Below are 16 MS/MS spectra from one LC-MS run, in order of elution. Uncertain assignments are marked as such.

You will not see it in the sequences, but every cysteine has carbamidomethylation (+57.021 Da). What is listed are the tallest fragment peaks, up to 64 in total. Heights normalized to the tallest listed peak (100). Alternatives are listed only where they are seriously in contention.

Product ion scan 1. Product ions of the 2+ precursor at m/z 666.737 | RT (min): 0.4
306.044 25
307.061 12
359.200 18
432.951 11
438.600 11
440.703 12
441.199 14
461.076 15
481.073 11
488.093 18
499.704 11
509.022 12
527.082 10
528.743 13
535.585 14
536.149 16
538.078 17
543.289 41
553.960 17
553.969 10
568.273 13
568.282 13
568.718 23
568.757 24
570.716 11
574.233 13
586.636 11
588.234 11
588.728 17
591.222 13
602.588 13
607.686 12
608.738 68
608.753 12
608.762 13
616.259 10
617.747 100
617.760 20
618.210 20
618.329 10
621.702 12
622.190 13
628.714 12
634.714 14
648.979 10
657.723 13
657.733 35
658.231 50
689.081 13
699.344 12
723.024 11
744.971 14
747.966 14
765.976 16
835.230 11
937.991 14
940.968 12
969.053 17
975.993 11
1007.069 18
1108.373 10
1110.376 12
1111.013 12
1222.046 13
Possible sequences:
1) SHS[+79.9663]GSSS[+79.9663]PSPSR, probability 50%
2) SHSGS[+79.9663]SS[+79.9663]PSPSR, probability 15%
3) SHS[+79.9663]GSS[+79.9663]SPSPSR, probability 10%
4) S[+79.9663]HSGSSS[+79.9663]PSPSR, probability 5%
Measured neutral mass: 1331.459 Da
Explained peaks (top candidate): 359.200 y3, 543.289 y5, 1108.373 y10, 536.149 b5, 699.344 y7-H3PO4, 574.233 y11-H3PO4++, 617.747 p-H3PO4++, 657.733 p-H2O++, 658.231 p-NH3++

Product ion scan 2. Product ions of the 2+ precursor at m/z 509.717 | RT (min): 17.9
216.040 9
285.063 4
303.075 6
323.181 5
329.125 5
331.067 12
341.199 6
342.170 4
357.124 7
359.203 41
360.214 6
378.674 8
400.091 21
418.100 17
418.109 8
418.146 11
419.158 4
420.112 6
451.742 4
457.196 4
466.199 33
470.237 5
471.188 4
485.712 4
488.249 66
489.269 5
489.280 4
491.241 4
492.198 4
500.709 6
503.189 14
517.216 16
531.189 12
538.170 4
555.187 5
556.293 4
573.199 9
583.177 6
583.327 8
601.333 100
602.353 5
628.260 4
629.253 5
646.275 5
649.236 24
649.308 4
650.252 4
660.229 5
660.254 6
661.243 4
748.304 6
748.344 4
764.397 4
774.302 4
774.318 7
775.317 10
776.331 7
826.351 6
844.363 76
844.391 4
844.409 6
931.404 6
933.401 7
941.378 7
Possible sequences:
1) SSY[+79.9663]LESPR, probability 99%
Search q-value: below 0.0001; Organism: Homo sapiens; Measured neutral mass: 1017.419 Da
Explained peaks: 359.203 y3, 488.249 y4, 601.333 y5, 844.363 y6, 931.404 y7, 466.199 y7++, 418.100 b3, 531.189 b4, 660.229 b5, 341.199 y3-H2O, 470.237 y4-H2O, 583.327 y5-H2O, 826.351 y6-H2O, 457.196 y7-H2O++, 400.091 b3-H2O, 503.189 a4, 500.709 p-H2O++, 329.125 internal-Y[+79.9663]L-CO, 357.124 internal-Y[+79.9663]L, 573.199 internal-SY[+79.9663]LE

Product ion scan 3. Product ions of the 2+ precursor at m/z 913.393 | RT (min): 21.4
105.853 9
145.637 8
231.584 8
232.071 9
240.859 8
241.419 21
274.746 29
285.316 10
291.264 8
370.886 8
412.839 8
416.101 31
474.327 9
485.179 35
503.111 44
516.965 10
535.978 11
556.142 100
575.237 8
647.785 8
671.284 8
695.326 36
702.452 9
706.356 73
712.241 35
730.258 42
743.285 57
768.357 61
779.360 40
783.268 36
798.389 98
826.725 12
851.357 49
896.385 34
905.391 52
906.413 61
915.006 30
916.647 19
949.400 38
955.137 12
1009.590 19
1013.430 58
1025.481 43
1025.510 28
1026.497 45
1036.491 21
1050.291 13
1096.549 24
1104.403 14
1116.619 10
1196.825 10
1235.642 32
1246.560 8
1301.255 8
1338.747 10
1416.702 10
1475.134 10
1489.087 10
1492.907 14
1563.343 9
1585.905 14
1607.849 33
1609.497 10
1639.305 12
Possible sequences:
1) GY[+79.9663]DSAGVAIDGNNHEVK, probability 55%
Measured neutral mass: 1824.771 Da
Explained peaks: 1025.510 y9, 1096.549 y10, 503.111 b4, 730.258 b7, 556.142 b5-H2O, 712.241 b7-H2O, 783.268 b8-H2O

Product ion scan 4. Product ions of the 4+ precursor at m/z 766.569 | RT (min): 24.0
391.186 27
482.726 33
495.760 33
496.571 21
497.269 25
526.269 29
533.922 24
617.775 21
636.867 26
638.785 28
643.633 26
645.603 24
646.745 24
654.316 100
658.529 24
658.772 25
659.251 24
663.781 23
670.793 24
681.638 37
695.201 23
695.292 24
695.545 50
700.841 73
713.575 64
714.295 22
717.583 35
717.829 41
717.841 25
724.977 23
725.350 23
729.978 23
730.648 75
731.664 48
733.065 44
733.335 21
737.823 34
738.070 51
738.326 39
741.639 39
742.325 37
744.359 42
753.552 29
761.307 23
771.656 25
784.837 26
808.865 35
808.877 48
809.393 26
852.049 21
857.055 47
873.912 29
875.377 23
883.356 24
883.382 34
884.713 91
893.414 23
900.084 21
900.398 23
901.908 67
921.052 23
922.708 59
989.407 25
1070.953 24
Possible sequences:
1) VAEPGAEATS[+79.9663]S[+79.9663]TGEESGSEHPPAVPMHNK, probability 40%
2) VAEPGAEAT[+79.9663]S[+79.9663]STGEESGSEHPPAVPMHNK, probability 15%
3) VAEPGAEATS[+79.9663]ST[+79.9663]GEESGSEHPPAVPMHNK, probability 10%
4) VAEPGAEAT[+79.9663]SS[+79.9663]TGEESGSEHPPAVPMHNK, probability 10%
Measured neutral mass: 3062.247 Da
Explained peaks (top candidate): 495.760 y9++, 700.841 y13++, 744.359 y14++, 496.571 y14+++, 808.877 y15++, 901.908 y17++, 654.316 b7, 725.350 b8, 893.414 y17-NH3++

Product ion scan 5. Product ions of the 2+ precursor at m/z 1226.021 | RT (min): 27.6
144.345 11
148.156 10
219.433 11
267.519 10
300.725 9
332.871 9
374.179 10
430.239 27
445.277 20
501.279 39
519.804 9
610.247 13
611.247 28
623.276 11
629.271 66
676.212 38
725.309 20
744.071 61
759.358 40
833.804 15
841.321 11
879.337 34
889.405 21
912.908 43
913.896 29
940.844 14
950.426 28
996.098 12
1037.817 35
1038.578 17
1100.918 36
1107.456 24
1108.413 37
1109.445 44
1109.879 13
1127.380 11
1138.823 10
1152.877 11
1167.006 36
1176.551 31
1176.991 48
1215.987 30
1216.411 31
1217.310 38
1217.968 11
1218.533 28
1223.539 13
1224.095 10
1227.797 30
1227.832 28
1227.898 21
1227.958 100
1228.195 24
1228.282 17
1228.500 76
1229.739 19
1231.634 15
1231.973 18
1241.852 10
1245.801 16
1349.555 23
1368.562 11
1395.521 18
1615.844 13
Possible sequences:
1) GPEESQPPQLY[+79.9663]AADEEEAPGTR, probability 60%
Measured neutral mass: 2450.027 Da
Explained peaks: 430.239 y4, 501.279 y5, 759.358 y7, 725.309 b7, 950.426 b9, 610.247 b6-H2O

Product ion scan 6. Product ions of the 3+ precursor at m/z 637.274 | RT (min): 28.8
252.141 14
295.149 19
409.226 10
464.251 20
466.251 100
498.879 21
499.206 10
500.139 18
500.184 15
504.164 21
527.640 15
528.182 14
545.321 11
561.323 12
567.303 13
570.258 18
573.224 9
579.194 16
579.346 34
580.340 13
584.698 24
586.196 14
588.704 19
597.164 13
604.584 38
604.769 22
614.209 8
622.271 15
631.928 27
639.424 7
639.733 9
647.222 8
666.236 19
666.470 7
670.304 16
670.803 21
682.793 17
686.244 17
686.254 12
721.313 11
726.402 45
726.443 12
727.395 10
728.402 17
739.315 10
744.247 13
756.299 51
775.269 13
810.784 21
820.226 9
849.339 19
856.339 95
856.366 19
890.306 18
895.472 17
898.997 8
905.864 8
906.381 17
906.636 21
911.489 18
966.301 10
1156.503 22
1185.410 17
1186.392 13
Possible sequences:
1) VVY[+79.9663]ENAY[+79.9663]GQFIGPHR, probability 99%
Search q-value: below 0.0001; Organism: Homo sapiens; Measured neutral mass: 1908.800 Da
Explained peaks: 409.226 y3, 466.251 y4, 579.346 y5, 726.402 y6, 911.489 y8, 670.304 y11++, 856.339 y13++, 905.864 y14++, 756.299 b6, 295.149 y2-NH3, 604.769 y10-NH3++, 586.196 internal-VY[+79.9663]EN, 670.803 y11++ isotope

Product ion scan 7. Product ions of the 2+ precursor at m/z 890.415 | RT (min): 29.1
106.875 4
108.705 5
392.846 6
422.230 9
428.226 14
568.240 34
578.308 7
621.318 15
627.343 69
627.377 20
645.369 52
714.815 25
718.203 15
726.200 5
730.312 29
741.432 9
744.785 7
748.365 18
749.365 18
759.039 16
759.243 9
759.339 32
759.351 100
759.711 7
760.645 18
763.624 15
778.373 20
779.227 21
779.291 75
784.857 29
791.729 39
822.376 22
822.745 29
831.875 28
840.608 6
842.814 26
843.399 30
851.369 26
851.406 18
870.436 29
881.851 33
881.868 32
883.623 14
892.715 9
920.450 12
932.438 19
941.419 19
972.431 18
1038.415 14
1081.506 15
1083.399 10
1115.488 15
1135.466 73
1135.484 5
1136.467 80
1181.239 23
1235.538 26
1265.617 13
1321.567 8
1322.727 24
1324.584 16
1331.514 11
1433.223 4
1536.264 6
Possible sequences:
1) VYPVSVPY[+79.9663]SSAQSTSK, probability 90%
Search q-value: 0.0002; Organism: Homo sapiens; Measured neutral mass: 1778.815 Da
Explained peaks: 422.230 y4, 621.318 y6, 1038.415 y9, 1135.466 y10, 568.240 y10++, 1321.567 y12, 759.351 y14++, 645.369 b6, 778.373 y8-NH3, 831.875 y15-H2O++, 627.343 b6-H2O, 1136.467 y10 isotope

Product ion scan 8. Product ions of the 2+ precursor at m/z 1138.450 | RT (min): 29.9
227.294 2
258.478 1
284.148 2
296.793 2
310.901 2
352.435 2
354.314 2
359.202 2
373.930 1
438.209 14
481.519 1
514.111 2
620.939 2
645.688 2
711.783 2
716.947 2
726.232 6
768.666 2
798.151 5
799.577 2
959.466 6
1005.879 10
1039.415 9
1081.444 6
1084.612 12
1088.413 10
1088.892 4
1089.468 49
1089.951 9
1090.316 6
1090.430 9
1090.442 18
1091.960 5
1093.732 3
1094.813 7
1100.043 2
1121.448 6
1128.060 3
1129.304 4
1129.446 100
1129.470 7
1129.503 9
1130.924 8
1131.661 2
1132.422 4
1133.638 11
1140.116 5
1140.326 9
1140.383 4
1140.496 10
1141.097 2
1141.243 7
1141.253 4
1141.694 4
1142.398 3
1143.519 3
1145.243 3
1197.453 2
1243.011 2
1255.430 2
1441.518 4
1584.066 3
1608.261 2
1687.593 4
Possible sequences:
1) ES[+79.9663]VASGDDRAEEDMDEAIEK, probability 35%
2) ESVAS[+79.9663]GDDRAEEDMDEAIEK, probability 25%
Measured neutral mass: 2274.885 Da
Explained peaks (top candidate): 726.232 b7, 1197.453 b11, 1441.518 b13, 1687.593 b15, 1089.468 p-H3PO4++, 1129.446 p-H2O++

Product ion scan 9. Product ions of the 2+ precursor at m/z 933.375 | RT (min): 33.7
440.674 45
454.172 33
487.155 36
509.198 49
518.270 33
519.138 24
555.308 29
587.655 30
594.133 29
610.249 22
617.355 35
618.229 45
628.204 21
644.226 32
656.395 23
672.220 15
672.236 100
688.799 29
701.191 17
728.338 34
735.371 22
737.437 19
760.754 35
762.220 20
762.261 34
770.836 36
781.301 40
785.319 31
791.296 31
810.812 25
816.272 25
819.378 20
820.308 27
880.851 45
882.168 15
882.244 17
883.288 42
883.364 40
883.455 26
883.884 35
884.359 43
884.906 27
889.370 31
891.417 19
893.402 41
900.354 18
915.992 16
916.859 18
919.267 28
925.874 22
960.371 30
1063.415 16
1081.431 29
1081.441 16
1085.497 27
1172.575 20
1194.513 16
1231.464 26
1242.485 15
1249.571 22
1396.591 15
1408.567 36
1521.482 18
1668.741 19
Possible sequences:
1) DLY[+79.9663]EAIDSEGHSYMR, probability 60%
Measured neutral mass: 1864.735 Da
Explained peaks: 1081.441 y9, 1194.513 y10, 672.220 b5, 785.319 b6, 900.354 b7, 1063.415 y9-H2O, 688.799 y12-H2O++, 810.812 y13-NH3++

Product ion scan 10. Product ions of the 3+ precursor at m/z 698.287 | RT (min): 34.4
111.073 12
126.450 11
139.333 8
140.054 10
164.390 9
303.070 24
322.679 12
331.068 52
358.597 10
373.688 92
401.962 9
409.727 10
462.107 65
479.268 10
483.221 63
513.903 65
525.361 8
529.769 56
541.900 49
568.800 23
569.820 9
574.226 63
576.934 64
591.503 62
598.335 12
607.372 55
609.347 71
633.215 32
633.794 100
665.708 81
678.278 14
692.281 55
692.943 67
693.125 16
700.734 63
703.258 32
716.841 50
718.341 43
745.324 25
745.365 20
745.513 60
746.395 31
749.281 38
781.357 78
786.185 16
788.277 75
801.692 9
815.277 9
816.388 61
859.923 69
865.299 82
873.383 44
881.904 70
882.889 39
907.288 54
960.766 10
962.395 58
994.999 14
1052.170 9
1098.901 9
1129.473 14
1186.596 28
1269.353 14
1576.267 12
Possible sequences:
1) SY[+79.9663]MAQMDQELAHTCISK, probability 90%
Organism: Homo sapiens; Measured neutral mass: 2091.839 Da
Explained peaks: 745.365 y6, 816.388 y7, 529.769 y9++, 1186.596 y10, 716.841 y12++, 881.904 y15++, 331.068 b2, 462.107 b3, 907.288 b7, 873.383 y15-NH3++, 865.299 b14-NH3++, 303.070 a2, 692.281 p-H2O+++

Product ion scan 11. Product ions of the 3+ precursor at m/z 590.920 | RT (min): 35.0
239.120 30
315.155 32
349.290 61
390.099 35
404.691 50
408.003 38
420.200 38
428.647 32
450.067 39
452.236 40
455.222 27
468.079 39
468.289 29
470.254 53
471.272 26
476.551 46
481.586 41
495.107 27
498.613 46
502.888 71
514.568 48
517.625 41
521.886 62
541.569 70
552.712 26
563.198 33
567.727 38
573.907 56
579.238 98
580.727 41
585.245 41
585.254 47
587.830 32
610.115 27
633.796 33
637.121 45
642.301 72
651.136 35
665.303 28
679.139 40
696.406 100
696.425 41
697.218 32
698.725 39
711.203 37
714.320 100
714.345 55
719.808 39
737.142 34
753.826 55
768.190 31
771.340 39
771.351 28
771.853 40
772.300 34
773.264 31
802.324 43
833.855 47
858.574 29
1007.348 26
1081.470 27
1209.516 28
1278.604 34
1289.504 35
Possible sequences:
1) DNNGSY[+79.9663]ALCLLHEGK, probability 90%
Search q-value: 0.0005; Organism: Homo sapiens; Measured neutral mass: 1769.738 Da
Explained peaks: 696.406 y6, 642.301 y10++, 714.320 y12++, 476.551 y12+++, 771.340 y13++, 514.568 y13+++, 719.808 b12++, 420.200 y7-NH3++, 585.245 p-NH3+++

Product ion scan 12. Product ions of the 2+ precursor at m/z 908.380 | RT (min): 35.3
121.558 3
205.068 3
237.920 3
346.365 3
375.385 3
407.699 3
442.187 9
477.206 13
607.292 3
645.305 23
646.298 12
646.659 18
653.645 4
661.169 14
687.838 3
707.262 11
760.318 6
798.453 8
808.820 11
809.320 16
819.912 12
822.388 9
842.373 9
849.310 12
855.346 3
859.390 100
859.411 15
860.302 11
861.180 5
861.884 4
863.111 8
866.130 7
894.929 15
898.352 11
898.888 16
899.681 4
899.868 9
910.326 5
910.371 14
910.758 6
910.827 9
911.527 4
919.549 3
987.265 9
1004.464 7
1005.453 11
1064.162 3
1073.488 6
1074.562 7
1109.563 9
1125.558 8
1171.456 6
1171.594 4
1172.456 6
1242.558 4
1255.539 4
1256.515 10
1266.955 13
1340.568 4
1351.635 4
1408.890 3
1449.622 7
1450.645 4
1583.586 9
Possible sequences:
1) KAS[+79.9663]PPSGLWS[+79.9663]PAYASH, probability 70%
2) KAS[+79.9663]PPS[+79.9663]GLWSPAYASH, probability 15%
Organism: Homo sapiens; Measured neutral mass: 1814.745 Da
Explained peaks (top candidate): 477.206 y4, 645.305 y6, 1255.539 y11, 1449.622 y13, 808.820 y14++, 1004.464 b9, 1171.456 b10, 1351.635 y13-H3PO4, 1073.488 b10-H3PO4, 859.390 p-H3PO4++, 899.868 p-NH3++, 809.320 y14++ isotope, 1172.456 b10 isotope

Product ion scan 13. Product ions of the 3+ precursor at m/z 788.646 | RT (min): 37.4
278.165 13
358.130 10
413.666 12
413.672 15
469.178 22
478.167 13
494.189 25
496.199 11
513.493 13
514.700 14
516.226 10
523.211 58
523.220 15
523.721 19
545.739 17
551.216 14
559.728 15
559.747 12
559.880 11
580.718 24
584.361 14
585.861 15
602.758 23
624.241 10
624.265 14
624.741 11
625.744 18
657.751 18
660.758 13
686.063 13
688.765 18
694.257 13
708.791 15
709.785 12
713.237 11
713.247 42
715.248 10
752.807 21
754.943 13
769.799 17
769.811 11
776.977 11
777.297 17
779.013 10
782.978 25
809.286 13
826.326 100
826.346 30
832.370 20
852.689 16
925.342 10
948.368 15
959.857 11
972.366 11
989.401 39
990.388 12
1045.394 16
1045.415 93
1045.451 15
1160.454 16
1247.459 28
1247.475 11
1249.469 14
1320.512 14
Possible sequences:
1) HY[+79.9663]GFQLYQSDPSGNY[+79.9663]GGWK, probability 90%
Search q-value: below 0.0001; Organism: Homo sapiens; Measured neutral mass: 2362.916 Da
Explained peaks: 948.368 y8, 1045.415 y9, 523.211 y9++, 1160.454 y10, 580.718 y10++, 1247.475 y11, 624.241 y11++, 769.799 y13++, 826.346 y14++, 713.247 b5, 826.326 b6, 413.666 b6++, 989.401 b7, 708.791 b11++, 514.700 y9-NH3++, 809.286 b6-NH3, 972.366 b7-NH3, 782.978 p-NH3+++, 494.189 internal-YQSD, 624.741 y11++ isotope

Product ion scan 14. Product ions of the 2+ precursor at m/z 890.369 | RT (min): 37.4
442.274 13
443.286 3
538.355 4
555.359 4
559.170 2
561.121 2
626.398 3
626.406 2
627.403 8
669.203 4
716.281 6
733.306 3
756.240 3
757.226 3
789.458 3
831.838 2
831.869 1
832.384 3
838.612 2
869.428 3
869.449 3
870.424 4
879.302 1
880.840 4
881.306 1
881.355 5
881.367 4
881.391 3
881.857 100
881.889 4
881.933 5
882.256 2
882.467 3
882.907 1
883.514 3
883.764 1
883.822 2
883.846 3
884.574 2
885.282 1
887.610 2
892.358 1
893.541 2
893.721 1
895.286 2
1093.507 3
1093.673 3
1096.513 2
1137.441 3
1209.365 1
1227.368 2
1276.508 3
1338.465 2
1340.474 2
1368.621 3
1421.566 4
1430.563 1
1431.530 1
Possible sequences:
1) QWY[+79.9663]ESHY[+79.9663]ALPLGR, probability 95%
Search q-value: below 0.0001; Organism: Homo sapiens; Measured neutral mass: 1778.723 Da
Explained peaks: 442.274 y4, 555.359 y5, 626.398 y6, 869.428 y7, 1093.507 y9, 733.306 y11++, 1338.465 b9, 669.203 b4-H2O, 756.240 b5-H2O, 757.226 b5-NH3, 881.367 p-H2O++, 881.857 p-NH3++

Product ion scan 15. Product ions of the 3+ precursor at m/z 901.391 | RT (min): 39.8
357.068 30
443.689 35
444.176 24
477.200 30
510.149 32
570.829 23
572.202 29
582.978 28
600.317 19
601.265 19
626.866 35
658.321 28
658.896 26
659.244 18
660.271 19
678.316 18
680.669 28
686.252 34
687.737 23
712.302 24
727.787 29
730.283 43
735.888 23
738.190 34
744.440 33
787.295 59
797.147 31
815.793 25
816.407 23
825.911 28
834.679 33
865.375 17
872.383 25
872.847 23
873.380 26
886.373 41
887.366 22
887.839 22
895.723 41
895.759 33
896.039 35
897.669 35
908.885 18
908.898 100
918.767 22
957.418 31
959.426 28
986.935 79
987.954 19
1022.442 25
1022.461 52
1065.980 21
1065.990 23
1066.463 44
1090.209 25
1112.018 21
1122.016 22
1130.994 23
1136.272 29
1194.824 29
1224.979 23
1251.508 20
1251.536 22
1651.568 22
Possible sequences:
1) SLY[+79.9663]QSAGVAPESFEY[+79.9663]IEAHGTGTK, probability 90%
Organism: Homo sapiens; Measured neutral mass: 2701.151 Da
Explained peaks: 600.317 y6, 873.380 y15++, 908.898 y16++, 986.935 y18++, 1022.461 y19++, 1065.980 y20++, 1251.508 y22++, 834.679 y22+++, 872.383 y23+++, 572.202 b4, 659.244 b5, 730.283 b6, 787.295 b7, 886.373 b8, 957.418 b9, 895.723 p-NH3+++

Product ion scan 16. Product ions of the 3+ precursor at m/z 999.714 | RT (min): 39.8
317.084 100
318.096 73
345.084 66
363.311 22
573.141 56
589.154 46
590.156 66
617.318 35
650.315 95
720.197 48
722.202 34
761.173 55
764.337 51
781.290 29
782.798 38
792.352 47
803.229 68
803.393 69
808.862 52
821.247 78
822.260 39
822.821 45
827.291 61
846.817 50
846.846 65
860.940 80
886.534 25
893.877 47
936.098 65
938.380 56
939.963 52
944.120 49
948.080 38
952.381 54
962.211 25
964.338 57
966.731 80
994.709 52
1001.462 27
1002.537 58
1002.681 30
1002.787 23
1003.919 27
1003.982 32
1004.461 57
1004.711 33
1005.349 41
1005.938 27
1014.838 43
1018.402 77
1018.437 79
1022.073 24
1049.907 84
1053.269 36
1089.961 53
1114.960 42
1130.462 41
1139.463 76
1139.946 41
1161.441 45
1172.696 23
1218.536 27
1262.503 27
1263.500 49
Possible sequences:
1) TY[+79.9663]EDMTLEELEDHEDEFNEEDER, probability 90%
Organism: Homo sapiens; Measured neutral mass: 2996.120 Da
Explained peaks: 938.380 y7, 846.817 y13++, 1139.463 y18++, 1262.503 y20++, 345.084 b2, 589.154 b4, 720.197 b5, 821.247 b6, 1130.462 y18-H2O++, 803.229 b6-H2O, 317.084 a2

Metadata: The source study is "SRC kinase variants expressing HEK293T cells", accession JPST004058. Sampled organism(s): Homo sapiens. Sample conditions: strain: HEK293T; material: cell lysate; extract: TiO2 phosphopeptide enrichment. Enzyme: trypsin.